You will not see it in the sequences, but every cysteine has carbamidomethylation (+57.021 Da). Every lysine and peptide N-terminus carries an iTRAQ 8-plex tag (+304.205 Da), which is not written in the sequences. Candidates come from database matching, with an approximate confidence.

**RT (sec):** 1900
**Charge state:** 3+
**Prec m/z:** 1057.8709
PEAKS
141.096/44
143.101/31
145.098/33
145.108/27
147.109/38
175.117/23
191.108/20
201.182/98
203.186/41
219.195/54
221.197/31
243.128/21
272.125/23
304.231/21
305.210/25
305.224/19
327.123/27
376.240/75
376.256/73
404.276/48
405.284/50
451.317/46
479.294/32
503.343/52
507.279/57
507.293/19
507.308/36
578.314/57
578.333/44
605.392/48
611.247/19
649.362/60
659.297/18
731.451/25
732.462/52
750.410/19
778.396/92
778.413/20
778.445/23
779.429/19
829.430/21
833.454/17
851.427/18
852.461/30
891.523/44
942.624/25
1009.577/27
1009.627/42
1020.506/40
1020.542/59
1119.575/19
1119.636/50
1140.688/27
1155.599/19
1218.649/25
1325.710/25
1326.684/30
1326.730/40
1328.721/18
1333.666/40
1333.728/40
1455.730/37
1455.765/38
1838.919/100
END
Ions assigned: int AAE 272.13; b1 376.26; y1 451.32; a2 479.29; b2 507.29; b3 578.33; y3 605.39; b4 649.36; b5 778.41; y6 1009.63; b7 1020.54; b9 1218.65; y9 1326.73; b10 1333.73; y10 1455.77; y14 1838.92
Potential peptides:
#1 AMAAEIEVVDGPNDEGEMFTRPGK: very strong
Modifications: only the fixed ones; Molecular formula: C122[13C]14H219N35[15N]2O45S2; Calculated mass: 3170.5838 Da; Mass error: +2.2 ppm; Intensity explained: 30%; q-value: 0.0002; Stretches of unproven order: I6-E7, G11-D14, G16-M18, F19-R21, P22-G23

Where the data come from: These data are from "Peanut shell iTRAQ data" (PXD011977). The biological material was derived from Arachis hypogaea. Recorded for this sample: run type: fraction series; material: shell; extract: high-pH reversed-phase peptide fraction; itraq channels: mixed treatment conditions. Cleavage enzyme: trypsin. Measured on TripleTOF 5600.